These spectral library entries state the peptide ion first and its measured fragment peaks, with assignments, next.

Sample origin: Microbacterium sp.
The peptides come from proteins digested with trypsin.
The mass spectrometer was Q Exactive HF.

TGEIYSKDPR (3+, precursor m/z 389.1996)
84.05 13 imm(E-H2O)
84.08 7 imm(K-NH3)
86.10 15 imm(L/I)
102.06 3 imm(E)
110.07 3
113.07 3
115.09 2
129.10 13
131.08 9 a2
136.08 11 imm(Y)
141.07 2 b2-H2O
159.08 11 b2
175.12 17 y1
187.07 8 int GE
197.13 2
199.11 1
213.49 2
215.14 2
216.14 5 int SK
255.15 5 y2-NH3
272.17 100 y2
288.12 2 b3
300.16 5 int GEI
313.15 1 int SKD-H2O
331.16 6 int SKD
494.23 7 int YSKD
602.33 4 y5
607.31 1
736.36 2
765.39 5 y6
793.38 10
How sure: confident

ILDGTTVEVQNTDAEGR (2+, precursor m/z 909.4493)
199.18 31 a2
227.18 14 b2
229.12 3 int LD
232.14 23 y2
256.09 3 int DGT-H2O
274.10 4 int DGT
339.13 7
341.18 6
342.20 10 b3
357.14 8
361.18 3 y3
369.18 15
387.19 6 int LDGT
432.22 24 y4
438.20 3
452.21 7
456.21 8
470.22 7
472.28 3 a5
482.26 6 b5-H2O
500.27 3 b5
547.24 8 y5
565.30 8
569.29 8
583.31 9 b6-H2O
648.29 8 y6
664.36 4
682.38 7 b7-H2O
762.34 27 y7
873.38 11 y8-NH3
890.40 41 y8
989.46 49 y9
1100.49 10 y10-H2O
1118.51 100 y10
1217.57 45 y11
1318.62 41 y12
1419.66 9 y13
1476.68 17 y14
1573.71 3 y15-H2O
1591.72 29 y15
How sure: confident